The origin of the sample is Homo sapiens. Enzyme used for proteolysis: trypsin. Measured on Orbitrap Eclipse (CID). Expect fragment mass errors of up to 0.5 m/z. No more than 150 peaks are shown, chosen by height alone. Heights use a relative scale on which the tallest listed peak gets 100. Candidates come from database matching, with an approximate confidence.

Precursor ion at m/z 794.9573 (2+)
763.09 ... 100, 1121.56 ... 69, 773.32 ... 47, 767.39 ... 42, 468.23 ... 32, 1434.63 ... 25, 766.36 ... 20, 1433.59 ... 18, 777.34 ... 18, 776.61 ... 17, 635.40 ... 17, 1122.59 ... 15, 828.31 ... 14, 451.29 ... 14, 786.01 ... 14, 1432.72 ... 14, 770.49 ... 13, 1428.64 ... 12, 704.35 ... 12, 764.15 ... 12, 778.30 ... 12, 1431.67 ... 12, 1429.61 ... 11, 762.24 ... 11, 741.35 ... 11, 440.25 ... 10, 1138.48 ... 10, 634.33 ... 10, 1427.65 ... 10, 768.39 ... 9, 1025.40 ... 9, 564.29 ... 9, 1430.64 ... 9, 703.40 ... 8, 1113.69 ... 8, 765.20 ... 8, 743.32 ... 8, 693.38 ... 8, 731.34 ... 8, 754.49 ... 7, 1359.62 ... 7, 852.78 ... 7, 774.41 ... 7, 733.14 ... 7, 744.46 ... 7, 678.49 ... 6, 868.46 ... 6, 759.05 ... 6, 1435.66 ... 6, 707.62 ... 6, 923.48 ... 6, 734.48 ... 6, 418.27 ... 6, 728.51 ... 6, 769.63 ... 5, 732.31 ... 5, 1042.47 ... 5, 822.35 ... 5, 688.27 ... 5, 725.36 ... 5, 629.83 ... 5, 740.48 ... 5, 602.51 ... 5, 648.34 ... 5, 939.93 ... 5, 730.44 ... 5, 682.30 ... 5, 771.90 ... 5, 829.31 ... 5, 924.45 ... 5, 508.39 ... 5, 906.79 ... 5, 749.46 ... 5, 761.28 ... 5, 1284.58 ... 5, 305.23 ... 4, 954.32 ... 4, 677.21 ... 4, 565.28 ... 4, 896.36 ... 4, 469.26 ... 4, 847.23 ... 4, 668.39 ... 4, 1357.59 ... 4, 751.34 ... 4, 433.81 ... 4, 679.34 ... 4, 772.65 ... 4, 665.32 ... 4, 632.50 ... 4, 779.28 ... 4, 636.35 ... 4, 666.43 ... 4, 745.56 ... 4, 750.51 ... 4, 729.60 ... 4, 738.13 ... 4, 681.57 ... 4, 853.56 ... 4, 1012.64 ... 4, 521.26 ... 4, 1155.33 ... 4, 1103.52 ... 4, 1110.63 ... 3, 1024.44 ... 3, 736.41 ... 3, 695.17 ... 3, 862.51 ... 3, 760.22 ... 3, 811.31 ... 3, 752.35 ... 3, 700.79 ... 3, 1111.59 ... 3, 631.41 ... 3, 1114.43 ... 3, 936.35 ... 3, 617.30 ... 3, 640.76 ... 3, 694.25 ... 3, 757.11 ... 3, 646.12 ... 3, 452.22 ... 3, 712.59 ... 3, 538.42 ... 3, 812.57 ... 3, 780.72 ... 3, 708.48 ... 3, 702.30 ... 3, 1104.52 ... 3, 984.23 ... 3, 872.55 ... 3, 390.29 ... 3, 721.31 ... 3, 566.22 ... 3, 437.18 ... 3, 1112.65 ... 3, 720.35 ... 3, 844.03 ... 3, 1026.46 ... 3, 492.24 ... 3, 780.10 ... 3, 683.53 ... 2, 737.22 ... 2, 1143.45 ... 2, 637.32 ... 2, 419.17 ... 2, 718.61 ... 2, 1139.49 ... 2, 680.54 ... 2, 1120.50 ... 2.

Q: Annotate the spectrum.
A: y1 +K(+304.21) = 451.29; y2 +L = 564.29; y3 +E = 693.38; y5 +TE = 923.48; y7 +PT = 1121.56; b1 +(+304.21)-Y = 468.23; b4 +PTT = 767.39; b5 +E = 896.36; b6 +E = 1025.40; b7 +L = 1138.48; b3-H2O = 648.34; b4-H2O = 749.46; a1 = 440.25; precursor-H2O^2+ = 786.01; y1 isotope = 452.22; b1 isotope = 469.26; y3 isotope = 694.25; b4 isotope = 768.39; b6 isotope = 1026.46; y7 isotope = 1122.59; b7 isotope = 1139.49

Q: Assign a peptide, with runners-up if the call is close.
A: {"(+304.21)-YPTTEELK(+304.21)": "very high, 99%"}

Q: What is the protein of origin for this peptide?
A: Nesprin-2 (SYNE2, Q8WXH0), residues 4492 to 4499.

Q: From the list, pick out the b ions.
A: b1, b4, b5, b6 and b7.

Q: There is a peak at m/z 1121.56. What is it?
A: The ion observed at m/z 1121.56 is y7. It represents the last 7 residues (PTTEELK), charge 1+.

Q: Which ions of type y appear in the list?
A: y1, y2, y3, y5 and y7.